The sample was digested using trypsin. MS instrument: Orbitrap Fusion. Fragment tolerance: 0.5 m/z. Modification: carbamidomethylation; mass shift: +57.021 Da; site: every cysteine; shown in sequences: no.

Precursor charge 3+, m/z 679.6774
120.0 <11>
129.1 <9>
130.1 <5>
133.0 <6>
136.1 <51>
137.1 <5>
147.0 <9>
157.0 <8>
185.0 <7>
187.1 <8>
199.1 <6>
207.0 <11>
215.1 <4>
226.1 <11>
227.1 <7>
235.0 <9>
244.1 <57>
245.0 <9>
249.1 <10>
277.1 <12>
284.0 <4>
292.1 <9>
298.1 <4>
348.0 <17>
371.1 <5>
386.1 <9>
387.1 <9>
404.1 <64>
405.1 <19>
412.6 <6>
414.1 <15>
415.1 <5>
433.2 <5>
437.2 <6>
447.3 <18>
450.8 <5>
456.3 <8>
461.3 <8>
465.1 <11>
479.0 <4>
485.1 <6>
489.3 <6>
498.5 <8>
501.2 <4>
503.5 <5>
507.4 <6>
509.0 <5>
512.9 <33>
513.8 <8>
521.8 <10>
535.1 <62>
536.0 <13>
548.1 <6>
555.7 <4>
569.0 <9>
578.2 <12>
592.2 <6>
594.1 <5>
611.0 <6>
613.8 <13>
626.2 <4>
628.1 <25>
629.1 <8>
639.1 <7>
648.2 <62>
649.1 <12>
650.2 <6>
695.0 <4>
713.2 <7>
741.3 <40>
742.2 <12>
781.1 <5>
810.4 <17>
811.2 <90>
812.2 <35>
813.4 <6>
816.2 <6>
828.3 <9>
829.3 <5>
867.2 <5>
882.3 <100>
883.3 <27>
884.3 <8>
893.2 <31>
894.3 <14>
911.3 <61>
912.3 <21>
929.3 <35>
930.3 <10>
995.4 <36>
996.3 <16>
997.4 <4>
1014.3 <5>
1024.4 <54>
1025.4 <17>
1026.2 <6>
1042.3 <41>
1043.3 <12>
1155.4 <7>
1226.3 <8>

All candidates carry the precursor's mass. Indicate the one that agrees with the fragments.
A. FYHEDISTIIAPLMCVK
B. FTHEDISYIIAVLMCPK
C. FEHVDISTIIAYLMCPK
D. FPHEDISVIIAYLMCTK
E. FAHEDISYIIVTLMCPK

C, FEHVDISTIIAYLMCPK. Matched ions (b and y): 3 for A, 8 for B, 26 for C, 6 for D and 8 for E.

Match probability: 0.99
Identified fragments:
120.0,imm(F)
136.1,imm(Y)
147.0,y1
226.1,y2-H2O
244.1,y2
277.1,b2
371.1,b6(2+)
386.1,a3 or y3-H2O
404.1,y3
405.1,y3 M+1
414.1,b3
415.1,b3 M+1
465.1,b8(2+)
485.1,a4
512.9,b9-H2O(2+)
521.8,b9(2+)
535.1,y4
536.0,y4 M+1
578.2,b10(2+)
613.8,b11(2+)
628.1,b5
629.1,b5 M+1
648.2,y5
649.1,y5 M+1
713.2,a6
741.3,b6
742.2,b6 M+1
811.2,y6
812.2,y6 M+1
828.3,b7
829.3,b7 M+1
882.3,y7
883.3,y7 M+1
911.3,b8-H2O
912.3,b8-H2O M+1
929.3,b8
930.3,b8 M+1
995.4,y8
996.3,y8 M+1
1024.4,b9-H2O
1025.4,b9-H2O M+1
1042.3,b9
1043.3,b9 M+1
1155.4,b10